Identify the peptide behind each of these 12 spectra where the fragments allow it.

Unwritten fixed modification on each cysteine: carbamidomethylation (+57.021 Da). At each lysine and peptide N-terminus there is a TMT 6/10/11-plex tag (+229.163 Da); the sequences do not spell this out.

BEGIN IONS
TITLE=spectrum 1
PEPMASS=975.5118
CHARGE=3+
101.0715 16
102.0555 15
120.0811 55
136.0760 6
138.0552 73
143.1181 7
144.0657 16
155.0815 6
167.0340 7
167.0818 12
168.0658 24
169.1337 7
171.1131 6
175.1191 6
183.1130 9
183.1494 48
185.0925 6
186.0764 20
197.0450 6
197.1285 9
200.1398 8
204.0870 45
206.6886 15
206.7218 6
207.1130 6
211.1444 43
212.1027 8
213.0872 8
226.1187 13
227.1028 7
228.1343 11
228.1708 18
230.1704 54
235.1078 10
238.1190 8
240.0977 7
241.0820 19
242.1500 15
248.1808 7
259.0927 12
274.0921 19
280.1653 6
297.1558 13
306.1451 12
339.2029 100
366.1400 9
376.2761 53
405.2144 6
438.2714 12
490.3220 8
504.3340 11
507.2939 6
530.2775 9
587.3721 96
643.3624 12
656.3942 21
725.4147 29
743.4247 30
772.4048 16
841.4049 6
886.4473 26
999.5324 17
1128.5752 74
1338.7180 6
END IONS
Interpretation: no reliable match

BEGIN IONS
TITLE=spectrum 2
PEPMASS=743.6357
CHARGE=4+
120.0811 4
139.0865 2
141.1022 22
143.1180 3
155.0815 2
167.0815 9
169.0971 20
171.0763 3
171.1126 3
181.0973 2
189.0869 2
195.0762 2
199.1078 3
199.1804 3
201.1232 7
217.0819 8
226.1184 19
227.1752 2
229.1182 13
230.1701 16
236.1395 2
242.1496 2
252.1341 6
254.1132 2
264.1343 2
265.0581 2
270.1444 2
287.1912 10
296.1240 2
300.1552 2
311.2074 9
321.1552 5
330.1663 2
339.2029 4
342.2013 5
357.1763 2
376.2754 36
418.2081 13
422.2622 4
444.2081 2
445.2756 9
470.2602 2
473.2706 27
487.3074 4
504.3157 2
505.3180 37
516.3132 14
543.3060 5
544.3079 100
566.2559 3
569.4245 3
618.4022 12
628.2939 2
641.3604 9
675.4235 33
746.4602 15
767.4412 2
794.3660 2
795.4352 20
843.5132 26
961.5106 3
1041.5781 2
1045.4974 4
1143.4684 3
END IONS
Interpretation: GWAPPGPS(ph)PSSGALDLLDTPAGLEK [60%]; GWAPPGPSPSSGALDLLDT(ph)PAGLEK [20%]; GWAPPGPSPSS(ph)GALDLLDTPAGLEK [10%]; GWAPPGPSPS(ph)SGALDLLDTPAGLEK [10%]
These differ only in where the modification sits.
Peak annotations for the leading candidate: 141.1022 internal-AP-CO; 143.1180 internal-GL-CO; 155.0815 internal-PG; 169.0971 internal-AP; 171.1126 internal-GL; 181.0973 internal-TP-H2O; 189.0869 internal-DT-CO; 199.1078 internal-TP; 199.1804 internal-LL-CO; 201.1232 internal-LD-CO; 217.0819 internal-DT; 226.1184 internal-PAG; 227.1752 internal-LL; 229.1182 internal-LD; 230.1701 cleaved tag; 242.1496 internal-GAL; 252.1341 internal-PPG; 265.0581 internal-PS(ph); 270.1444 internal-TPA; 287.1912 b1; 300.1552 internal-ALD; 330.1663 internal-LDT; 339.2029 internal-PAGL; 342.2013 internal-LDL; 357.1763 internal-GALD; 376.2754 y1; 422.2622 y6²⁺; 445.2756 a2; 473.2706 b2; 487.3074 y2-H2O; 505.3180 y2; 516.3132 a3; 544.3079 b3; 618.4022 y3; 641.3604 b4; 675.4235 y4; 746.4602 y5; 767.4412 a6; 795.4352 b6; 843.5132 y6; 961.5106 b8-H3PO4; 1041.5781 y8-H2O

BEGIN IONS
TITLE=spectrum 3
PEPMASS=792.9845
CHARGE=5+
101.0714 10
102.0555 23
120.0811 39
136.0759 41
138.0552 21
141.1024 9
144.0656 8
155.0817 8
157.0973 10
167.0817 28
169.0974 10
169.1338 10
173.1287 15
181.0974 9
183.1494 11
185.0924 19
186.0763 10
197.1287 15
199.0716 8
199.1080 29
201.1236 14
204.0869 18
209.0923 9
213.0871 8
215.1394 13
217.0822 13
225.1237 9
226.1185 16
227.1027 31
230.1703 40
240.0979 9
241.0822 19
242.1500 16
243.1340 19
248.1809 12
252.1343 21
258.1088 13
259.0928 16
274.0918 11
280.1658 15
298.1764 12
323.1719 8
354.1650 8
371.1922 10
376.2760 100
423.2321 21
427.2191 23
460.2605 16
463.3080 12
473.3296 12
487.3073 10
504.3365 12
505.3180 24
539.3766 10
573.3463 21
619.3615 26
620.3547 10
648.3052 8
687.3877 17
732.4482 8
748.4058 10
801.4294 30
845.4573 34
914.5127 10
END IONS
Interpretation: no peptide assigned

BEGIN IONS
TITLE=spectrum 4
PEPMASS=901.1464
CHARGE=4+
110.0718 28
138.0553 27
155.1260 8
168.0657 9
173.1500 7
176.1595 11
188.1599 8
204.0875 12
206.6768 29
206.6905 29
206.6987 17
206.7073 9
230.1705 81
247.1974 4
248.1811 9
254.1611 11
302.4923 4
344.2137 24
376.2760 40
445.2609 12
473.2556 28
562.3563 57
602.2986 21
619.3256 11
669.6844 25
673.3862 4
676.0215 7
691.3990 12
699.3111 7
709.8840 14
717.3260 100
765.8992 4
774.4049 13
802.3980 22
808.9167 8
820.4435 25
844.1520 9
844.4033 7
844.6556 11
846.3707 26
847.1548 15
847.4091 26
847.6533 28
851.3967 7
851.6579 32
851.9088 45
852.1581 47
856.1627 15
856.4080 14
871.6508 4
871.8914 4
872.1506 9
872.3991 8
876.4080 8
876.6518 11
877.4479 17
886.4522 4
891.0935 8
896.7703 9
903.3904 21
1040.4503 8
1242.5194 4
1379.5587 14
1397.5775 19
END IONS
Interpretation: not identified

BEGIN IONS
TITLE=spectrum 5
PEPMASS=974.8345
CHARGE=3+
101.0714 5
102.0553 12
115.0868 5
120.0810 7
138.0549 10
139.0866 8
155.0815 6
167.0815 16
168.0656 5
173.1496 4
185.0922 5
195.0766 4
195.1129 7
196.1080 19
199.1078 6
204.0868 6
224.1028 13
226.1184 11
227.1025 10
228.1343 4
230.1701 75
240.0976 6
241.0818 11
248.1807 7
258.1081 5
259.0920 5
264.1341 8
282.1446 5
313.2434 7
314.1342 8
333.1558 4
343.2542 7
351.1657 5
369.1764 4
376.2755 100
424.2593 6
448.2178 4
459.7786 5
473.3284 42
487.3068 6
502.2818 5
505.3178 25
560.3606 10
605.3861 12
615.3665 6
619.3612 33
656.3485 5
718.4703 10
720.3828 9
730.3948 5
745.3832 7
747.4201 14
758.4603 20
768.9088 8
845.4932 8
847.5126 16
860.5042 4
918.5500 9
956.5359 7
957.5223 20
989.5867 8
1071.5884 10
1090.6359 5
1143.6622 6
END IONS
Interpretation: none found

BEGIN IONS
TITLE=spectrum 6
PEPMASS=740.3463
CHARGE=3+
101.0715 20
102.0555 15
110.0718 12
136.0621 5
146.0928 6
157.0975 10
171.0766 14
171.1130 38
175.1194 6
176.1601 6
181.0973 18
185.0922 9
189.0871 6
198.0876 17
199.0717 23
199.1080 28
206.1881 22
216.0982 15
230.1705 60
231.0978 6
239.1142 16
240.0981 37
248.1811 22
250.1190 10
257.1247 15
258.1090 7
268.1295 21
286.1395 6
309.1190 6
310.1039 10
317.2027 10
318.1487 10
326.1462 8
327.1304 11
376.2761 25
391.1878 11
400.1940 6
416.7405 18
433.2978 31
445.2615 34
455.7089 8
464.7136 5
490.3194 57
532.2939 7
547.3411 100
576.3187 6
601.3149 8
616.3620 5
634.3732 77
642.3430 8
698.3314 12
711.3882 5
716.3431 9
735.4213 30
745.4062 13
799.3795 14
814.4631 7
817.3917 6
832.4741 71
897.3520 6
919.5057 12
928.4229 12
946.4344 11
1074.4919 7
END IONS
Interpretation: SQSS(ph)DTEQQSPTSGGGK [80%]; SQSSDT(ph)EQQSPTSGGGK [10%]; SQS(ph)SDTEQQSPTSGGGK [5%]
These differ only in where the modification sits.
Peak annotations for the leading candidate: 101.0715 immonium Q; 102.0555 immonium E; 157.0975 internal-SP-CO; 171.0766 internal-TS-H2O; 171.1130 internal-PT-CO; 181.0973 internal-PT-H2O; 185.0922 internal-SP; 189.0871 internal-TS; 198.0876 internal-QS-H2O; 199.1080 internal-PT; 216.0982 internal-QS; 230.1705 cleaved tag; 231.0978 internal-TE; 240.0981 internal-EQ-H2O; 257.1247 internal-QQ; 258.1090 internal-EQ; 268.1295 internal-SPT-H2O; 286.1395 internal-SPT; 317.2027 b1; 376.2761 y1; 416.7405 y7²⁺; 433.2978 y2; 445.2615 b2; 490.3194 y3; 532.2939 b3; 547.3411 y4; 601.3149 b4-H3PO4; 616.3620 y5-H2O; 634.3732 y5; 716.3431 b5-H3PO4; 735.4213 y6; 814.4631 y7-H2O; 817.3917 b6-H3PO4; 832.4741 y7; 897.3520 b6-H2O; 919.5057 y8; 946.4344 b7-H3PO4; 1074.4919 b8-H3PO4

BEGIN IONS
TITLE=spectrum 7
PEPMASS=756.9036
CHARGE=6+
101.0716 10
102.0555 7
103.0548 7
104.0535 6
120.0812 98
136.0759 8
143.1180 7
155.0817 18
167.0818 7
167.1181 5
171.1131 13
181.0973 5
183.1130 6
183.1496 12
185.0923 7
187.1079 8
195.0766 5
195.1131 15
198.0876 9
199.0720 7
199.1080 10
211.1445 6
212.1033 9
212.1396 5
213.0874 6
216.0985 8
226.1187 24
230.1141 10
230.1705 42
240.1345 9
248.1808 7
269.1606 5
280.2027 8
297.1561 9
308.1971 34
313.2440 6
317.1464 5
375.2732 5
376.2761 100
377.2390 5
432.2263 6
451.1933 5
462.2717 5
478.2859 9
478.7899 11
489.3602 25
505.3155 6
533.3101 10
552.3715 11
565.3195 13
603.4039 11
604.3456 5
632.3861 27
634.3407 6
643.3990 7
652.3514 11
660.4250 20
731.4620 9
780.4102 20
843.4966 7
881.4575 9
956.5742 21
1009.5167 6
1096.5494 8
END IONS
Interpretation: unidentified

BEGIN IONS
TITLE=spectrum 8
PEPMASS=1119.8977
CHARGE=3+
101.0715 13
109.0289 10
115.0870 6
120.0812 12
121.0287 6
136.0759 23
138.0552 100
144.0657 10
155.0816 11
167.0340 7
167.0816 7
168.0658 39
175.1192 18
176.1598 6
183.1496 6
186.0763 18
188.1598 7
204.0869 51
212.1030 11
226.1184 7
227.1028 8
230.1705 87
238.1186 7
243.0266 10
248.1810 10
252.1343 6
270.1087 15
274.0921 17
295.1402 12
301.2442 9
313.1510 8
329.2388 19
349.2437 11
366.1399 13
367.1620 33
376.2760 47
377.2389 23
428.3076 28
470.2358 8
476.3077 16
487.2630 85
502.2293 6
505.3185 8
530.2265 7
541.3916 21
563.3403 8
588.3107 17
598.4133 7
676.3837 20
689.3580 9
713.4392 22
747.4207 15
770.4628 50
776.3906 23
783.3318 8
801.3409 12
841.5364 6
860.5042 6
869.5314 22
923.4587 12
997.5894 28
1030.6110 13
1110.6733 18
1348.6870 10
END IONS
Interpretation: unidentified

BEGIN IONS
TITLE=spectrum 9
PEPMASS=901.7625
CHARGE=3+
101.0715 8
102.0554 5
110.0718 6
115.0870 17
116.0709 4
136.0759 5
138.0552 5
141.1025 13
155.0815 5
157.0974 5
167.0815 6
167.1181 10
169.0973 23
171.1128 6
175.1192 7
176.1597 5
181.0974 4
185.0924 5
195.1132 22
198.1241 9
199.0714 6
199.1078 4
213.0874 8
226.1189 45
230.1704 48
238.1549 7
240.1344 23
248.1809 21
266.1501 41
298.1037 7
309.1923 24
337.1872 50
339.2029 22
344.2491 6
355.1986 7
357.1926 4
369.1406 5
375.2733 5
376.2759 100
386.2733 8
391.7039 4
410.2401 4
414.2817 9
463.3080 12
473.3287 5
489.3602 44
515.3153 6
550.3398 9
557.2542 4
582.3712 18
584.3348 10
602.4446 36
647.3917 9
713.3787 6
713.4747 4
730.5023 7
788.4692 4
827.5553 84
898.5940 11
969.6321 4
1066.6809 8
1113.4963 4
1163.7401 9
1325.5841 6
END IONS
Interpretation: no peptide assigned

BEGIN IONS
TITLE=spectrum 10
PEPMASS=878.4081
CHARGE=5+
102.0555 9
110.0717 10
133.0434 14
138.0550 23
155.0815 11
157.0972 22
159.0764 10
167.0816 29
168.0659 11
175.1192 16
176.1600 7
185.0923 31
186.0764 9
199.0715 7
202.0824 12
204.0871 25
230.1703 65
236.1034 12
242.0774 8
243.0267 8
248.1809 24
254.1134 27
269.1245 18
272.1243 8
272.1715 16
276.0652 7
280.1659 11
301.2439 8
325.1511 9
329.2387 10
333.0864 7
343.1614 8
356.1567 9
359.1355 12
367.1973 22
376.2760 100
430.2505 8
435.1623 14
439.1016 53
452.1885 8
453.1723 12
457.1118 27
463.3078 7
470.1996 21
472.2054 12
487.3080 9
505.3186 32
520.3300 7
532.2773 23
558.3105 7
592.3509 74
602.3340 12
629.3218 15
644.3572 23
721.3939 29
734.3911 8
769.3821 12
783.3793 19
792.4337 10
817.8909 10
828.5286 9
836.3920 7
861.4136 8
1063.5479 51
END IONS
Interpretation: unassigned

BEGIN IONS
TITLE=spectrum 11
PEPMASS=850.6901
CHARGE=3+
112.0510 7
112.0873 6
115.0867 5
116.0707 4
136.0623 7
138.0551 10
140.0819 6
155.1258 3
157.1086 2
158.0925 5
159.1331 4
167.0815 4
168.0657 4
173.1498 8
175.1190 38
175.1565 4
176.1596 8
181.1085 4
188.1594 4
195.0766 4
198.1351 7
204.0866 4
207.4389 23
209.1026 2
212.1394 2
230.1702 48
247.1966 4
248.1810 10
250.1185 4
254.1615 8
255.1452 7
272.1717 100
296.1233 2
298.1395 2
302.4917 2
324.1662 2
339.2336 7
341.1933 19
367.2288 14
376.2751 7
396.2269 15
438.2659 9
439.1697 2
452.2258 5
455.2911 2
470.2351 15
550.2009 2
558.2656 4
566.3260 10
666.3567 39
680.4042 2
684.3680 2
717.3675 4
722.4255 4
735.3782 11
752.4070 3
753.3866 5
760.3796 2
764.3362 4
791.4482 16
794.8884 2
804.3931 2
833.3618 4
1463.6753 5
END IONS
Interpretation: not identified

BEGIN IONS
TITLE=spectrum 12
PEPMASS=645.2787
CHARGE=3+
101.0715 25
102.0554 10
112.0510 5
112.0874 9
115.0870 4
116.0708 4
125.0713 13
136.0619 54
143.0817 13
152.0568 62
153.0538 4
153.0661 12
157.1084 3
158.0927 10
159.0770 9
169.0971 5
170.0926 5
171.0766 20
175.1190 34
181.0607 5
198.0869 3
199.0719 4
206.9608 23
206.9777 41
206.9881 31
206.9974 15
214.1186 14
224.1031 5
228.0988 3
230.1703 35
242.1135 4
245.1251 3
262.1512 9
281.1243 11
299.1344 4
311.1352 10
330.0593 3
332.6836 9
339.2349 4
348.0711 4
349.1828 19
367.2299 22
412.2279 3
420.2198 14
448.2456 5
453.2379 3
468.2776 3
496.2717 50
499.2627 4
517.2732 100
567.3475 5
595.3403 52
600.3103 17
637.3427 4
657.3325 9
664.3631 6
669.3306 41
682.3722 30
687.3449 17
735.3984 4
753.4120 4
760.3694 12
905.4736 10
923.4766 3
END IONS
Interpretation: HEVSAS(ph)TQST(ph)PASSR [60%]; HEVSAST(ph)QST(ph)PASSR [25%]
These differ only in where the modification sits.
Peak annotations for the leading candidate: 101.0715 immonium Q; 102.0554 immonium E; 112.0874 immonium R-NH3; 157.1084 y1-H2O; 158.0927 y1-NH3; 159.0770 internal-SA; 169.0971 internal-PA; 175.1190 y1; 230.1703 cleaved tag; 245.1251 y2-NH3; 262.1512 y2; 332.6836 b4-H2O²⁺; 339.2349 a1; 349.1828 y3; 367.2299 b1; 420.2198 y4; 468.2776 a2; 496.2717 b2; 499.2627 y5-H2O; 517.2732 y5; 567.3475 a3; 595.3403 b3; 600.3103 y6-H3PO4; 664.3631 b4-H2O; 682.3722 b4; 687.3449 y7-H3PO4; 735.3984 b5-H2O; 753.4120 b5; 923.4766 b7-H3PO4

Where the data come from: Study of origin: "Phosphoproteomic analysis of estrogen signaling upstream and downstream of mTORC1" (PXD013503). The origin of the sample is Homo sapiens. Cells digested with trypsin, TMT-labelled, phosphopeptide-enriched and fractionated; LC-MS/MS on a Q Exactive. Which instrument? Q Exactive.